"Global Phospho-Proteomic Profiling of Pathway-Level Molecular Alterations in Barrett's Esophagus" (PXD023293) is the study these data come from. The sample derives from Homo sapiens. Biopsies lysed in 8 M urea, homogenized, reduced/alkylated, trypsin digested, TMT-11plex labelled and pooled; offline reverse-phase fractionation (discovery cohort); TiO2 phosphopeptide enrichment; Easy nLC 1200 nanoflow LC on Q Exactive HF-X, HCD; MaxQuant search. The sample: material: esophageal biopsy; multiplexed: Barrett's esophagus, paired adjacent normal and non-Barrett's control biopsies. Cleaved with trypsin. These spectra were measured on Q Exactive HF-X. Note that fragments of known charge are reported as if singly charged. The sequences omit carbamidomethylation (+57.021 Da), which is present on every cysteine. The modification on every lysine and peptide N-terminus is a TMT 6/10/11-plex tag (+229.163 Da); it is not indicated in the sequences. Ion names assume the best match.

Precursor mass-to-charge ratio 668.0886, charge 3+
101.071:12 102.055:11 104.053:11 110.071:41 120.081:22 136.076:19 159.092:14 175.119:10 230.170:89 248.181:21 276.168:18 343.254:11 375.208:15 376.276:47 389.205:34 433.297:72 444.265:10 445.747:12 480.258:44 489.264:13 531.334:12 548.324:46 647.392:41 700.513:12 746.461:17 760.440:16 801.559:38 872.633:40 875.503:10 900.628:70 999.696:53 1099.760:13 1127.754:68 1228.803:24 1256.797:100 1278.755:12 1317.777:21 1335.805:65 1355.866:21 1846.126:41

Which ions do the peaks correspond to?
376.276 is y1 +K, 433.297 is y2 +G, 548.324 is y3 +D, 647.392 is y4 +V, 746.461 is y5 +V, 875.503 is y6 +E, 343.254 is b1 +I, 700.513 is b2 +K, 801.559 is b3 +T, 900.628 is b4 +V, 999.696 is b5 +V, 1127.754 is b6 +Q, 1256.797 is b7 +E, 1355.866 is b8 +V, 872.633 is a4, 1099.760 is a6, 1228.803 is a7, 101.071 is immonium Q, 102.055 is immonium E, 230.170 is whole tag

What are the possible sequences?
IKTVVQEVVDGK (99%)

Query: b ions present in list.
b1, b2, b3, b4, b5, b6, b7 and b8.

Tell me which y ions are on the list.
y1, y2, y3, y4, y5 and y6.

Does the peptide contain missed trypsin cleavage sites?
Total missed: 1 (after K2).